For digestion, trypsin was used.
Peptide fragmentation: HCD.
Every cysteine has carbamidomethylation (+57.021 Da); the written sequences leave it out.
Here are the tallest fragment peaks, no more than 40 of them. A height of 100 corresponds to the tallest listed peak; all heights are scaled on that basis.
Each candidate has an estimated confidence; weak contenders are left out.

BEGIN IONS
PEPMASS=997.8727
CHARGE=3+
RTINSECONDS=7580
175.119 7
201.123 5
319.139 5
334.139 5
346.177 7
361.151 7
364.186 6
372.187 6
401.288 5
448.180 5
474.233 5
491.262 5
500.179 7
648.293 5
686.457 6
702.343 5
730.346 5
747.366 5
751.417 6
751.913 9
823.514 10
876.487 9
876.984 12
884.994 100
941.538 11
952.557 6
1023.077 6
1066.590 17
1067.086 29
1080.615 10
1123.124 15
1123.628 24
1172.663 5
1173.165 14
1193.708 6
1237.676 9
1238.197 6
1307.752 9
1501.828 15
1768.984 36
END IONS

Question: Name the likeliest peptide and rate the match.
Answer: LSNGFEVISYIPGIGHNLQEHSVVLIR (99%)

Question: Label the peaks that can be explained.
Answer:
  175.119 y1
  201.123 b2
  319.139 internal-NGF
  334.139 internal-GFE
  346.177 internal-ISY-18
  364.186 internal-ISY
  372.187 b4
  401.288 y3
  448.180 internal-NGFE
  648.293 b6
  686.457 y6
  730.346 b7-17
  747.366 b7
  751.417 y13(2+)
  751.913 y13(2+) M+1
  823.514 y7
  876.487 y16-17(2+)
  876.984 y16-17(2+) M+1
  884.994 y16(2+)
  941.538 y17(2+)
  952.557 y8
  1023.077 y18(2+)
  1066.590 y19(2+)
  1067.086 y19(2+) M+1
  1080.615 y9
  1123.124 y20(2+)
  1123.628 y20(2+) M+1
  1172.663 y21(2+)
  1173.165 y21(2+) M+1
  1193.708 y10
  1307.752 y11
  1501.828 y13
  1768.984 y16

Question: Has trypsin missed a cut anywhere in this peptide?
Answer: The peptide contains none.